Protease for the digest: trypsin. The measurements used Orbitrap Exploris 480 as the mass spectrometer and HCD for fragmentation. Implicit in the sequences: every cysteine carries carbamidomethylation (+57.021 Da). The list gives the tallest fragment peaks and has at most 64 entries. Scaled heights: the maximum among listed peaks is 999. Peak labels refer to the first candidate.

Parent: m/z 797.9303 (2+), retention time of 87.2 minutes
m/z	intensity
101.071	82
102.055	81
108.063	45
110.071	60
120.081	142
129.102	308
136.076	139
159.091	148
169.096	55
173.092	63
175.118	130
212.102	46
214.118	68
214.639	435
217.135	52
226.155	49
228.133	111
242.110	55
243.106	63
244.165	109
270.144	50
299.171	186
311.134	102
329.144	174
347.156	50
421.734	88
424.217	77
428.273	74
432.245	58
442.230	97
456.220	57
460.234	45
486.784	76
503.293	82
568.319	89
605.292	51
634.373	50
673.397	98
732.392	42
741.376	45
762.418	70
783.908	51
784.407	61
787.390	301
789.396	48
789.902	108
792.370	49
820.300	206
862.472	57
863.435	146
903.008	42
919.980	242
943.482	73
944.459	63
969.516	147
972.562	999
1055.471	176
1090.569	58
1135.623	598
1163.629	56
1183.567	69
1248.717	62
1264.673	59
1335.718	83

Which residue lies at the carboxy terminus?
Arginine, written R.

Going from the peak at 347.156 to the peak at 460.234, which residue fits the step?
The difference is 113.078, which corresponds to leucine or isoleucine (L/I), residue mass 113.084.

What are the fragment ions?
mz,ion
175.118,y1
634.373,y5
762.418,y6
972.562,y8
486.784,y8++
1135.623,y9
568.319,y9++
1248.717,y10
1335.718,y11
173.092,b2
347.156,b4
460.234,b5
503.293,y4-NH3
242.110,b3-H2O
329.144,b4-H2O
442.230,b5-H2O
605.292,b6-H2O
943.482,b9-H2O
944.459,b9-NH3
432.245,a5
214.118,internal NV
101.071,Q immonium
120.081,F immonium
136.076,Y immonium

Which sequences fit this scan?
ATSSIYPLQNVFVR (99%)